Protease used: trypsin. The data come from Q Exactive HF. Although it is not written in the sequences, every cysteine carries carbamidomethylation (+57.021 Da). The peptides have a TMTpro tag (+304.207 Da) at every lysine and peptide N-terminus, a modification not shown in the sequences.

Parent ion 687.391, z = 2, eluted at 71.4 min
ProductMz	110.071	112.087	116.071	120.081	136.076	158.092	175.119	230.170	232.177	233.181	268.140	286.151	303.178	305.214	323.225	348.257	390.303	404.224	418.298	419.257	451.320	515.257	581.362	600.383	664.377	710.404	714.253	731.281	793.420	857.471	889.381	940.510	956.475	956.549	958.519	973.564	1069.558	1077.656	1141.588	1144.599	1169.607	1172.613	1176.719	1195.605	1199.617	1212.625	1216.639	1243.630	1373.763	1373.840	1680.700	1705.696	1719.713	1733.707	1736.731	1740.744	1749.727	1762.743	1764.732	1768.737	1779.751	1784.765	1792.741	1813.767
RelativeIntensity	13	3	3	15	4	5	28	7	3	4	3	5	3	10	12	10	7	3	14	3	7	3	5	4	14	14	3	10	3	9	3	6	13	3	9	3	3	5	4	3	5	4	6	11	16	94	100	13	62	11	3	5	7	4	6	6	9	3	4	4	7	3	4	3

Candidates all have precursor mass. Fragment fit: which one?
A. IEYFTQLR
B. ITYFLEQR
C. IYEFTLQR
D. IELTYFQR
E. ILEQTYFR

C
Series b and y, matched ions: 7 for A, 4 for B, 10 for C, 4 for D and 3 for E.

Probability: 0.99
Peak labels:
112.09 → Imm-R-NH3
120.08 → Imm-F
136.08 → Imm-Y
158.09 → y1-NH3
175.12 → y1
286.15 → y2-NH3
303.18 → y2
305.21 → cleaved tag
390.30 → a1
418.30 → b1
581.36 → b2
664.38 → y5
710.40 → b3
793.42 → y6
857.47 → b4
940.51 → b5-H2O
956.48 → y7
958.52 → b5